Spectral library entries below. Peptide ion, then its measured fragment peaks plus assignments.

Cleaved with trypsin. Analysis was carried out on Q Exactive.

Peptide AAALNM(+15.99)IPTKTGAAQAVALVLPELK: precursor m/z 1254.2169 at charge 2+
[130.09:6] = y1-NH3+
[133.09:35]
[136.08:16]
[147.11:6] = y1+
[169.10:7]
[171.11:6] = int. AV
[175.12:24]
[177.11:6]
[185.16:6]
[197.13:6]
[201.12:7]
[214.12:7] = b3+
[215.14:5]
[217.08:4]
[220.07:4]
[227.10:15] = int. PE
[235.11:5]
[260.20:29] = y2+
[262.09:6] = int. NM(+15.99)
[268.16:4]
[302.77:19]
[327.20:20] = b4+
[339.20:4]
[340.19:17] = int. LPE
[375.17:7] = int. LNM(+15.99)
[468.28:4] = y4-H2O+
[486.29:100] = y4+
[495.17:6]
[507.25:6]
[513.24:4]
[524.28:14] = b6-CH4SO+
[566.33:5]
[571.25:16] = b6-NH3+
[588.28:17] = b6+
[599.38:36] = y5+
[637.37:5] = b7-CH4SO+
[656.34:7]
[684.34:15] = b7-NH3+
[698.44:8] = y6+
[701.36:19] = b7+
[755.40:7]
[763.90:13] = b16++
[765.88:5]
[790.93:5]
[813.44:7] = b17++
[813.94:13]
[826.44:8]
[848.95:6] = b18++
[849.46:13]
[882.56:5] = y8+
[904.03:6] = y18++
[925.51:7]
[941.42:5]
[981.63:5] = y9+
[996.54:7]
[1109.63:6]
[1208.70:13]
[1210.65:7]
[1222.21:19] = p-CH4SO++
[1222.72:46] = p-CH4SO++ isotope
[1321.77:24]
[1322.79:17] = y13+
[1379.82:6] = y14+
[1420.77:17]
[1480.87:7] = y15+
[1807.07:34] = y18+
[1809.06:5]
[2023.15:5]
[2191.96:4]
P(correct): 0.99

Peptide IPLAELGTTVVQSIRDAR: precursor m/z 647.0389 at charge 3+
[133.09:35]
[136.08:15]
[143.11:27]
[157.13:9] = int. LA-CO
[161.08:14]
[173.13:8] = int. TV-CO
[175.12:19] = y1+
[177.11:10]
[183.15:54] = a2+
[185.13:8] = int. LA
[201.09:5] = int. AE
[201.12:10] = int. TV
[205.11:5]
[211.14:39] = b2+
[215.13:9]
[215.14:9] = int. EL-CO
[243.13:5] = int. EL
[246.16:100] = y2+
[282.18:18] = int. PLA
[300.16:2] = int. ELG
[302.77:3]
[314.17:7] = int. LAE
[315.18:2]
[324.23:2] = b3+
[337.19:1]
[343.17:4] = y3-H2O+
[361.18:8] = y3+
[383.23:1]
[395.27:4] = b4+
[411.22:15] = int. PLAE
[424.19:1]
[472.77:2] = y8++
[488.21:1]
[496.31:5] = a5+
[524.31:7] = b5+
[532.33:10]
[541.27:2]
[572.83:2] = y10++
[609.34:11] = y17+++
[623.35:7] = y11++
[651.86:29] = y12++
[708.40:31] = y13++
[763.92:2] = y14-H2O++
[764.51:2]
[772.92:22] = y14++
[799.94:2]
[808.44:61] = y15++
[828.43:5] = y7-NH3+
[864.98:43] = y16++
[869.45:2]
[899.49:2]
[913.51:9] = y17++
[914.01:14] = y17++ isotope
[927.50:5] = y8-NH3+
[960.54:2]
[1032.52:5]
[1057.56:14]
[1068.60:2]
[1170.65:7]
[1273.71:1]
[1299.69:7]
[1370.73:19]
[1483.82:9]
[1580.88:4]
[1581.87:4]
[1980.71:1]
P(correct): 0.99